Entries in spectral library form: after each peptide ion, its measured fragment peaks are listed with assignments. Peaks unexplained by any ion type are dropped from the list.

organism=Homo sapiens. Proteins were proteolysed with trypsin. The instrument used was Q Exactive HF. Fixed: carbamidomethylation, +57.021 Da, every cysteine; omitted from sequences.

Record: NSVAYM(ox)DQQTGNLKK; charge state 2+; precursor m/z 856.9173
129.102 19 y_1-H2O
147.113 32 y_1
174.086 22 a_2
202.082 62 b_2
273.155 23 a_3
275.207 26 y_2
283.139 61 b_3-H2O
284.124 25 b_3-NH3
301.150 100 b_3
372.187 46 b_4
674.849 33 y_12-CH4SO^2
706.842 40 y_12^2
824.920 49 p-CH4SO^2
899.493 22 y_8-NH3
916.510 29 y_8
1031.558 51 y_9
1178.591 42 y_10
1277.642 64 y_11-CH4SO
1341.650 65 y_11
1348.679 41 y_12-CH4SO
1412.671 69 y_12
Certainty: confident